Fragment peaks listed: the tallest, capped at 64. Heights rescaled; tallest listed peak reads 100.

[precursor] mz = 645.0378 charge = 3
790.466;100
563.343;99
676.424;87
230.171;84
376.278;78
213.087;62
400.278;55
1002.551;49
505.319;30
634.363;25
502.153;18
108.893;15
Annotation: y1 = 376.278, y2 = 505.319, y3 = 634.363, b2 = 400.278, b3 = 563.343, b4 = 676.424, b5 = 790.466, b7 = 1002.551, int(PD) = 213.087, tag ion = 230.171
Leading candidate: [TMT6plex]-VAYINPDLALEEK[TMT6plex]
How sure: 0.99
Alternative assignments: nothing close
PTMs: a TMT 6/10/11-plex tag on the N-terminus and a TMT 6/10/11-plex tag on K13; Formula: C83[13C]8H147N17[15N]2O26; Precursor error: -3.0 ppm; Intensity explained: 95%; Bond coverage: 8 of 12; Source protein: Stress-induced-phosphoprotein 1 (stip1, Q5RKM3); Location: 351-363; Measured neutral mass: 1932.092 Da

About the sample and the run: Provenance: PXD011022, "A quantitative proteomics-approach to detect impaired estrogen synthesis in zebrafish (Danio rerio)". Biological source: Danio rerio. The sample: material: testis; time: 21 days exposure. Digestion protease: trypsin. The mass spectrometer was Q Exactive.